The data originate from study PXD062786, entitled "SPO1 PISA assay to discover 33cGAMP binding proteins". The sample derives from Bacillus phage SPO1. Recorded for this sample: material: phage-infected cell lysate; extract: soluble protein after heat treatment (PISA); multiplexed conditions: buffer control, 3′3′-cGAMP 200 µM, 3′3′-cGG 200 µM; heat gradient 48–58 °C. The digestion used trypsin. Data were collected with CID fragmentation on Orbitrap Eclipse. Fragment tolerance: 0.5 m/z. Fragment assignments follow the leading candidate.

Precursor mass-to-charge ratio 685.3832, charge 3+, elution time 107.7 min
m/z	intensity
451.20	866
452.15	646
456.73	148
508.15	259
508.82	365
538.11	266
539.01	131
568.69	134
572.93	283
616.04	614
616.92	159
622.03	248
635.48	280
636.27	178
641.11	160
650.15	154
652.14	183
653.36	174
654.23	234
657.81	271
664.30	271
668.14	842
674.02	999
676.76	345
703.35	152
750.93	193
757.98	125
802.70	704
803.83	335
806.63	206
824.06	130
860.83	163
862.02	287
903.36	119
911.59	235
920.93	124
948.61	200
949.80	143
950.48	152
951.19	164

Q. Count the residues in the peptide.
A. 13 residues long.

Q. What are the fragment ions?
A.
y1	451.20
y2	538.11
y3	652.14
b6^2	508.15
b8^2	616.04
b12^2	802.70

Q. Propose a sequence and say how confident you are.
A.
1. [TMTpro]-QIEQVLQSGDNSK[TMTpro]: high, 99%

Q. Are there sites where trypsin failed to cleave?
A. None present.

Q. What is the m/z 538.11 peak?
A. The m/z 538.11 peak is y2, meaning the last 2 residues (SK), charge 1+.

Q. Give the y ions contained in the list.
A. y1, y2 and y3.

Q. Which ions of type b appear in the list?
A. b6, b8 and b12.